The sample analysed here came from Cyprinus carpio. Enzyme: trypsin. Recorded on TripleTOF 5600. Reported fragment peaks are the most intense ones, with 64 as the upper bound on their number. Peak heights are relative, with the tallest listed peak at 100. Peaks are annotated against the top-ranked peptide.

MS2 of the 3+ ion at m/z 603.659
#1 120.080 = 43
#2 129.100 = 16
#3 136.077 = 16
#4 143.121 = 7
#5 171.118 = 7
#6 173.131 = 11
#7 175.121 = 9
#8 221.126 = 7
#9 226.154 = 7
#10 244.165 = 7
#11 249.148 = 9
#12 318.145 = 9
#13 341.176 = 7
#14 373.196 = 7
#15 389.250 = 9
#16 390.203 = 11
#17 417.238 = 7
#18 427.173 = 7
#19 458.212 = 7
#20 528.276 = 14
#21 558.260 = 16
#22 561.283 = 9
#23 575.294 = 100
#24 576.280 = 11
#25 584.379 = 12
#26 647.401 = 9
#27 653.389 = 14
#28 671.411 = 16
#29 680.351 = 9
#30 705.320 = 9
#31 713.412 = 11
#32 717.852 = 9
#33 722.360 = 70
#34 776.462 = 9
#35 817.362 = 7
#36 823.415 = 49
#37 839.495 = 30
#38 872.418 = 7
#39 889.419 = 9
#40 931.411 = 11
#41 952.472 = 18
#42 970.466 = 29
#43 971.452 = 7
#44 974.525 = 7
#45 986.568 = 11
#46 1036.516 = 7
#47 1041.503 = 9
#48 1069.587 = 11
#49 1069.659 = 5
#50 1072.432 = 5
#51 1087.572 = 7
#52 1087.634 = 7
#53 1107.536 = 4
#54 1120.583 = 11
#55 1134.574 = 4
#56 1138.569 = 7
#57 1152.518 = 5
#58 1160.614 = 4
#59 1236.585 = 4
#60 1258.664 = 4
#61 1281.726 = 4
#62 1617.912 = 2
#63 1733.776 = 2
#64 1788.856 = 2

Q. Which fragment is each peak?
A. 175.121: y1, 390.203: y3, 575.294: y5, 722.360: y6, 823.415: y7, 970.466: y8, 1041.503: y9, 1138.569: y10, 584.379: b6, 671.411: b7, 839.495: b9, 986.568: b10, 1087.634: b11, 558.260: y5-NH3, 705.320: y6-NH3, 952.472: y8-H2O, 561.283: y10-NH3++, 653.389: b7-H2O, 1069.587: b11-H2O, 120.080: F immonium

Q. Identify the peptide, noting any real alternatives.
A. {"LKIASASPAFTFGQTNR": "very strong"}

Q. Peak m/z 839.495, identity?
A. The peak at m/z 839.495 is assigned to b9, which represents the first 9 residues (LKIASASPA), charge 1+.

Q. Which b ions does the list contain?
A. b6, b7, b9, b10 and b11.

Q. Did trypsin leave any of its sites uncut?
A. Missed after K2; count 1.

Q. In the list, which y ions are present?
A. y1, y3, y5, y6, y7, y8, y9 and y10.